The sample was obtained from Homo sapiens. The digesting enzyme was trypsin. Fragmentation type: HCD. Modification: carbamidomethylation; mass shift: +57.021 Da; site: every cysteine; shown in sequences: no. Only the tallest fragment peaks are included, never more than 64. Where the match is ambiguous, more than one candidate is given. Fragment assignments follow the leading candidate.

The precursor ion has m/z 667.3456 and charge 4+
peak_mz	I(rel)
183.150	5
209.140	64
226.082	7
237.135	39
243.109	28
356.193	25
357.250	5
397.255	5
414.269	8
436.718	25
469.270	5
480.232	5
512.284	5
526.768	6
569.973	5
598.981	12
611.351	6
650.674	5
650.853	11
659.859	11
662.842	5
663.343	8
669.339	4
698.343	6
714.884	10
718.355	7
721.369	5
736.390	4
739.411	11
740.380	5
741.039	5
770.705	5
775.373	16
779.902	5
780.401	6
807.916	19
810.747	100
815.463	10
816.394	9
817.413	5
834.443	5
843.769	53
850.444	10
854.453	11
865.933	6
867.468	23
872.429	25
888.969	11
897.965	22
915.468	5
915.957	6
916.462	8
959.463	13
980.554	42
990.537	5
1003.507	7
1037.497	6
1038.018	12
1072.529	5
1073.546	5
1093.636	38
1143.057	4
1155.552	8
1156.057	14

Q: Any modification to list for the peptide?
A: None to report.

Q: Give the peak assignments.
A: 209.140 [a2]; 237.135 [b2]; 357.250 [y3]; 414.269 [y4]; 436.718 [y9 2+]; 480.232 [y10 2+]; 526.768 [b10 2+]; 569.973 [b16 3+]; 598.981 [b17 3+]; 662.842 [p-H2O 4+]; 669.339 [b20 3+]; 698.343 [b21 3+]; 714.884 [y14 2+]; 718.355 [y7]; 770.705 [b23 3+]; 775.373 [y8]; 807.916 [y16 2+]; 810.747 [y24 3+]; 843.769 [y25 3+]; 854.453 [b16 2+]; 872.429 [y9]; 888.969 [b17-H2O 2+]; 897.965 [b17 2+]; 915.957 [y18 2+]; 916.462 [y18 2+ M+1]; 959.463 [y10]; 1003.507 [b20 2+]; 1038.018 [b21-H2O 2+]; 1072.529 [y11]; 1155.552 [b23 2+]; 1156.057 [b23 2+ M+1]

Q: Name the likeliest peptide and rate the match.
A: HVGGRVMVTDADRSILSPGGSCGPIK
Confidence: almost certain
Lower-ranked matches: nothing close

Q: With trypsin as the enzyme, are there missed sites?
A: The count is 2, after R5 and R13.